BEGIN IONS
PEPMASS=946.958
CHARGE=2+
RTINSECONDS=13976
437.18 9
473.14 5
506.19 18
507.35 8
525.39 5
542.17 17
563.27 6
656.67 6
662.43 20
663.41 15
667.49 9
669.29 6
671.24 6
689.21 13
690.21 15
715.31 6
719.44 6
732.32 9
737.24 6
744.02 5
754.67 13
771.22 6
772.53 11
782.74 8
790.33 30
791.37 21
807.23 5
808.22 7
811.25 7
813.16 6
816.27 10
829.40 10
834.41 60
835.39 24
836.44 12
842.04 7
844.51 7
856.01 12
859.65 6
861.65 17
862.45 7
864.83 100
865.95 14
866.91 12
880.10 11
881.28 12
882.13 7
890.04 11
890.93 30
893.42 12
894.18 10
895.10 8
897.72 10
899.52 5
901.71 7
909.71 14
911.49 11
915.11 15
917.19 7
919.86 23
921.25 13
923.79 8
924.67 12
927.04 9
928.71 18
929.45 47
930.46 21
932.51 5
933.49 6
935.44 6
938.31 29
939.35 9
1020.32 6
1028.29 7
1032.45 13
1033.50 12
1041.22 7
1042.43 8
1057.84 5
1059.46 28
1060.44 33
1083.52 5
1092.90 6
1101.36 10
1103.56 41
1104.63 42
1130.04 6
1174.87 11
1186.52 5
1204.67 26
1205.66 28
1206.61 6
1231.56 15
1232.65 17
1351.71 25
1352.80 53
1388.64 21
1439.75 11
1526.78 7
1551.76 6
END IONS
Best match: (tmt)-LYGVGDPTATFSSDSF
Confidence in the match: high
Elemental formula: C83[13C]4H126N17[15N]O29; Bond coverage: 9 of 15; Measured neutral mass: 1891.901 Da; Order not fixed by the main ion series: L1-Y2, P7-T8, S12-F16
Peak identities:
y4-H2O	437.18
b2	506.19
b2 M+1	507.35
y5	542.17
b3	563.27
b4	662.43
y6-H2O	671.24
y6	689.21
b5	719.44
y7	790.33
b6	834.41
b6 M+1	835.39
b8	1032.45
y10	1059.46
b9	1103.56
b10	1204.67
y12	1231.56
b11	1351.71

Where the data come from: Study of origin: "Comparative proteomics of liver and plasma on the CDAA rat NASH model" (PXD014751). Species: Rattus norvegicus. Rats were fed a choline-deficient L-amino acid-defined (CDAA) diet with cholesterol to induce NASH or a choline-supplemented (CSAA) control diet, and liver and plasma were profiled by TMT proteomics at 12 weeks to find fibrosis-predictive plasma biomarkers. Healthy and diseased animals were distributed equally across TMT plexes, and the results were integrated with liver RNA-Seq and histology. The sample: strain: Han Wistar (RjHan:WI); time: 12 weeks on diet; diet: CDAA and CSAA animals mixed in one TMT plex. Proteins were proteolysed with trypsin. Fragment spectra were generated by CID and measured on Orbitrap Fusion Lumos. Expect fragment mass errors of up to 0.5 m/z.